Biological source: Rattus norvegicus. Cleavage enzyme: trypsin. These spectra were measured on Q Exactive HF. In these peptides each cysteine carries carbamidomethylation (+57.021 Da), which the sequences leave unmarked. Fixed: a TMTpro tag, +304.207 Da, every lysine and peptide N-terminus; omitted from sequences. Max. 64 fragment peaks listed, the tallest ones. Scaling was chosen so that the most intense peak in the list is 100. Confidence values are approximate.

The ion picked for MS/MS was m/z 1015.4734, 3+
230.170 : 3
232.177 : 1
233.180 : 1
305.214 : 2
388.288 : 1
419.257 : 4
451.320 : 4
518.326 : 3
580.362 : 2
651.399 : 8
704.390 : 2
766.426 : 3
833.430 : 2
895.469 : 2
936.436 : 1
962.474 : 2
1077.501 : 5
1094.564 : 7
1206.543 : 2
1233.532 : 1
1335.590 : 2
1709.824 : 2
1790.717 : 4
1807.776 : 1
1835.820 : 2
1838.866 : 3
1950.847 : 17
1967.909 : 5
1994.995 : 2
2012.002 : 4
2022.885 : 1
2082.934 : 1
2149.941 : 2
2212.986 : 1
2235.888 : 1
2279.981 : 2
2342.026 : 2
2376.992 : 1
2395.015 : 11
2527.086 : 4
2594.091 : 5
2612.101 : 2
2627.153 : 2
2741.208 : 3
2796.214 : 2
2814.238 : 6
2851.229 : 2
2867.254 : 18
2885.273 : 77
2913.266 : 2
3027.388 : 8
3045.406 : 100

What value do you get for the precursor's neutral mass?
3043.398 Da. Working: subtract the proton mass 1.00728 from the m/z, then multiply by 3.

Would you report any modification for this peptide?
No, there is none to report.

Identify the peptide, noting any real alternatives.
NVGEEEDEERGSAEDAQEDAEK [99%]

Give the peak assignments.
  305.214 intact tag
  419.257 b1
  451.320 y1
  518.326 b2
  580.362 y2
  651.399 y3
  704.390 b4
  766.426 y4
  833.430 b5
  895.469 y5
  962.474 b6
  1077.501 b7
  1094.564 y7
  1206.543 b8
  1335.590 b9
  1709.824 y13
  1835.820 b14
  1838.866 y14
  1950.847 b15
  1967.909 y15
  2082.934 y16
  2149.941 b17
  2376.992 b19-NH3
  2527.086 y20
  2594.091 b21

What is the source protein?
C-type lectin domain containing 16A (Clec16a, A0A8I5ZW56), residues 393 to 414.

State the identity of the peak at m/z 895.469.
The annotation at m/z 895.469 is y5, which stands for the last 5 residues (EDAEK), charge 1+.

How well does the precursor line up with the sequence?
The deviation from the calculated m/z of 1015.4735 is -0.1 ppm.